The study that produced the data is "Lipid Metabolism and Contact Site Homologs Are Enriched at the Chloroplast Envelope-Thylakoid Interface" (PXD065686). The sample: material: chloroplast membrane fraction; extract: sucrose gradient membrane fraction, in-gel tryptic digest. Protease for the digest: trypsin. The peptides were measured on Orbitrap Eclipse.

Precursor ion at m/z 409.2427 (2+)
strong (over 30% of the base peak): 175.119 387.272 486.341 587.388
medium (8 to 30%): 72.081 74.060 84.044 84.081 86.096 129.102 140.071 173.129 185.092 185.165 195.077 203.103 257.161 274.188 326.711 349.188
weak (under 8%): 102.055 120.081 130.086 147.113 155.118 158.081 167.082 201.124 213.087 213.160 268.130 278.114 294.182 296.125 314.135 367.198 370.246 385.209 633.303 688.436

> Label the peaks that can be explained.
175.119,y1
274.188,y2
387.272,y3
486.341,y4
587.388,y5
688.436,y6
257.161,y2-NH3
370.246,y3-NH3
213.087,b2-H2O
314.135,b3-H2O
102.055,a1
203.103,a2
173.129,internal TV-CO
185.165,internal VL-CO
201.124,internal TV
213.160,internal VL
72.081,imm V
74.060,imm T
84.044,imm E-H2O
86.096,imm L/I

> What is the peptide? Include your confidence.
ETTVLVR - very high, 99%

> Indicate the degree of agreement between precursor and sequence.
From the calculated m/z, 409.2425, an error of +0.4 ppm follows.

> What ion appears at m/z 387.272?
m/z 387.272: y3, the last 3 residues (LVR), charge 1+.

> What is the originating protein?
Cohesin loading factor Ssl3 (KIW84_075508, A0A9D4VU54, Pisum sativum), residues 237 to 243; number of other genes with the same peptide: 2.